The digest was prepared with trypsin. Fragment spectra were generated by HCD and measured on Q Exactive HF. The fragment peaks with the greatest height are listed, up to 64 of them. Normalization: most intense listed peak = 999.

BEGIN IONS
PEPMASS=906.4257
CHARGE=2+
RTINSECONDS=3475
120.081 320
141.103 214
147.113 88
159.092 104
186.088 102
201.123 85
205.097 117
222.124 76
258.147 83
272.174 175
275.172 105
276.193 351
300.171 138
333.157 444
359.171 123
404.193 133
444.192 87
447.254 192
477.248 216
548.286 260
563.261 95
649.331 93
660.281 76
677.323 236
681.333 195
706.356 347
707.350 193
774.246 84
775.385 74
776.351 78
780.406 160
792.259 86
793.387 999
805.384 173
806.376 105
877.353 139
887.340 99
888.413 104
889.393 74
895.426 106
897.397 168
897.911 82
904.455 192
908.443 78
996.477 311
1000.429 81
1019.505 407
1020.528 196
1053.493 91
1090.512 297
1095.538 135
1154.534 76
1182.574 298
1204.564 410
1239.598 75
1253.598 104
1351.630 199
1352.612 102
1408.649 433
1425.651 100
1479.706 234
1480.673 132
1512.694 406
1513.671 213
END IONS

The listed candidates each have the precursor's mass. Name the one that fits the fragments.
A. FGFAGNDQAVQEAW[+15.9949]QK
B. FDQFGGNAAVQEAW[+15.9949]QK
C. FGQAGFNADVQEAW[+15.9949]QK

Option C, FGQAGFNADVQEAW[+15.9949]QK. Matched b and y ions by option: 8 for A, 8 for B and 15 for C.

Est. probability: 0.90
Matched peaks: 120.081 (imm(F)) | 147.113 (y1) | 159.092 (imm(W)) | 205.097 (b2) | 258.147 (y2-NH3) | 275.172 (y2) | 333.157 (b3) | 404.193 (b4) | 444.192 (b5-NH3) | 477.248 (y3) | 548.286 (y4) | 677.323 (y5) | 776.351 (b8-NH3) | 805.384 (y6) | 897.911 (precursor-NH3(2+)) | 904.455 (y7) | 1090.512 (y9) | 1204.564 (y10) | 1351.630 (y11) | 1408.649 (y12) | 1479.706 (y13)